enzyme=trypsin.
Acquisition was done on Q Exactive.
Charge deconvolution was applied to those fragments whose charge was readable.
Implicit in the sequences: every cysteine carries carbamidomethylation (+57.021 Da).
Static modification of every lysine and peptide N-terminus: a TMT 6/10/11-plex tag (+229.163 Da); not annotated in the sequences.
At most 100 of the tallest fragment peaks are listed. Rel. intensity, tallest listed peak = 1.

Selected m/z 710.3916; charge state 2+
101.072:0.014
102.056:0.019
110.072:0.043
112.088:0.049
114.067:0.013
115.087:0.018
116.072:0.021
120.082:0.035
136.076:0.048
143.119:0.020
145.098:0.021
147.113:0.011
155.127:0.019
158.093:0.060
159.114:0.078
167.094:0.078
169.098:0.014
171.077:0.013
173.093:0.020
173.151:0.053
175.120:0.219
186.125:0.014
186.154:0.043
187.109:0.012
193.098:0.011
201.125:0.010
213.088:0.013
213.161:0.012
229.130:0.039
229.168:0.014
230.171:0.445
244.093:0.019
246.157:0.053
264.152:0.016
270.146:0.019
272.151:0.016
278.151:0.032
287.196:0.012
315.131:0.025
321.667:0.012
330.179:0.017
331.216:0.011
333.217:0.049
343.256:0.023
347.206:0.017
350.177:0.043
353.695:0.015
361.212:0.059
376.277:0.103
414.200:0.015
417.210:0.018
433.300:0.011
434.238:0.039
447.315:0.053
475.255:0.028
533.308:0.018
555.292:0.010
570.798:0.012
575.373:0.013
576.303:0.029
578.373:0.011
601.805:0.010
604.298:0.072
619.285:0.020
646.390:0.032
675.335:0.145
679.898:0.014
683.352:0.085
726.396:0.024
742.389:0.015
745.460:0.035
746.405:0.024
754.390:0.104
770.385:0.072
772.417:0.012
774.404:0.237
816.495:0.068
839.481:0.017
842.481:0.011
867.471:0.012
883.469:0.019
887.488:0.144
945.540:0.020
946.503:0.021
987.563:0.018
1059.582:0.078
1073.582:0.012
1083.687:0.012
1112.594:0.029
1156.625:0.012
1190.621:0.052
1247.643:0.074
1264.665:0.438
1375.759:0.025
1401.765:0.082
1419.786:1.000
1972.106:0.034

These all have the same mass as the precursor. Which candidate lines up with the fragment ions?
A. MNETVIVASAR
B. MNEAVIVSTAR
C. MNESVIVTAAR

It's B: MNEAVIVSTAR. Number of matched b and y ions: 8 for A, 17 for B and 8 for C.

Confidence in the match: 0.99
Ion assignments: 102.06 -> immonium E; 112.09 -> immonium R-NH3; 158.09 -> y1-NH3; 175.12 -> y1; 229.13 -> y2-NH3; 230.17 -> whole tag; 246.16 -> y2; 315.13 -> int. NEA; 330.18 -> y3-NH3; 333.22 -> a1; 347.21 -> y3; 361.21 -> b1; 414.20 -> int. NEAV; 417.21 -> y4-NH3; 434.24 -> y4; 475.26 -> b2; 533.31 -> y5; 576.30 -> a3; 604.30 -> b3; 646.39 -> y6; 675.34 -> b4; 745.46 -> y7; 746.41 -> a5; 774.40 -> b5; 816.50 -> y8; 887.49 -> b6; 945.54 -> y9; 1059.58 -> y10; 1073.58 -> b8; 1156.63 -> b9-H2O; 1419.79 -> precursor